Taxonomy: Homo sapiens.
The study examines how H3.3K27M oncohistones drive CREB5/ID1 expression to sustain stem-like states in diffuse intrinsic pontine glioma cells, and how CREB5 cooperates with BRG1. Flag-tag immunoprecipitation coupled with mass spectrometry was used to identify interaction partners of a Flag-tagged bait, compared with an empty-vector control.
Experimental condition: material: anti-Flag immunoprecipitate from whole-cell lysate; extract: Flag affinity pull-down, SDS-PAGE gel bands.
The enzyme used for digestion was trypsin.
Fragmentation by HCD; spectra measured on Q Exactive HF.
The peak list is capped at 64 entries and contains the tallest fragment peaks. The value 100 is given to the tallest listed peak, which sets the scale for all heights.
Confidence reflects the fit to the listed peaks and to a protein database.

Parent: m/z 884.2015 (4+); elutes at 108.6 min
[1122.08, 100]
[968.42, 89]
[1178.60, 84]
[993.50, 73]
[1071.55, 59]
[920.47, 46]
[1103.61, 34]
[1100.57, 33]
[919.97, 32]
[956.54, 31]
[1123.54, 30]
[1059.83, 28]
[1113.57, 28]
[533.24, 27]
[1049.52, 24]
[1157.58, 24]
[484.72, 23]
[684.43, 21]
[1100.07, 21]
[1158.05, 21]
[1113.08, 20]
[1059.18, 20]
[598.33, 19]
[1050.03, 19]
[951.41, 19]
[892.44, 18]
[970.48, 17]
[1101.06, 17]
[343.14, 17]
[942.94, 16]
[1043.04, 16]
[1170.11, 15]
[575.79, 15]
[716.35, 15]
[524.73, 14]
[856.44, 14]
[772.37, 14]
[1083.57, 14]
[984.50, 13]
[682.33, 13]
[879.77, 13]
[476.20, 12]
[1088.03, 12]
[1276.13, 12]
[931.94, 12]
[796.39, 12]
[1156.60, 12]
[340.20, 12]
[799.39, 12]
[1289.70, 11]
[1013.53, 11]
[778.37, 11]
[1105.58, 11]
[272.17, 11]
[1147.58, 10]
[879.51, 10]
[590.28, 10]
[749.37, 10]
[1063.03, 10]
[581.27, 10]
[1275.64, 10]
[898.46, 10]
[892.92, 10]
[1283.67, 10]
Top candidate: none found